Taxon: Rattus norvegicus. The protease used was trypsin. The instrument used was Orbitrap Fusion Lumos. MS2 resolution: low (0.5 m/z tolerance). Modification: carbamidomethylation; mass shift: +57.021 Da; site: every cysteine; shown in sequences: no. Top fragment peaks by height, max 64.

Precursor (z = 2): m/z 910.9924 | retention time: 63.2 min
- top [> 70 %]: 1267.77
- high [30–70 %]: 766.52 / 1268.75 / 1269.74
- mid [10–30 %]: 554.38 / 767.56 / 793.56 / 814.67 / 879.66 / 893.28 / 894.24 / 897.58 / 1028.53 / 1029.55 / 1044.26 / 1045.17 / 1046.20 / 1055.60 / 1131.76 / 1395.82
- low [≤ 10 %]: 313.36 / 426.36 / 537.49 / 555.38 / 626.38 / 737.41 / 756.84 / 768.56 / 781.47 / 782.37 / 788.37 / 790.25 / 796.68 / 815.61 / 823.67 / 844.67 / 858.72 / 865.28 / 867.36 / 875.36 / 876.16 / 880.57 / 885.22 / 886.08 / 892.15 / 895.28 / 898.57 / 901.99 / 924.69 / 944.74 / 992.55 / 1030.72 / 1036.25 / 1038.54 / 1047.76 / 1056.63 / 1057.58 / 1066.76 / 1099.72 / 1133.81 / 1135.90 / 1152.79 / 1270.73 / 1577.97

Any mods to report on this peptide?
No modifications to list.

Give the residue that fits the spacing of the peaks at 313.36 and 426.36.
Between the peaks lies a gap of 113.00, matching leucine or isoleucine (L/I), for which the residue mass is 113.08.

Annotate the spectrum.
y8: 766.52
y9: 897.58
y10: 1028.53
y11: 1099.72
y13: 1267.77
y14: 1395.82
b3: 313.36
b4: 426.36
b5: 554.38
b8: 793.56
b9: 924.69
b10: 1055.60
b16: 1577.97
y16-H2O++: 781.47
b5-NH3: 537.49
b10-NH3: 1038.54
parent-H2O++: 901.99
y8 iso1: 767.56
y9 iso1: 898.57
y10 iso1: 1029.55
b10 iso1: 1056.63
y13 iso1: 1268.75

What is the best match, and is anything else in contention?
LQALQPAAMMPPVSAAPK
Assignment confidence: 0.99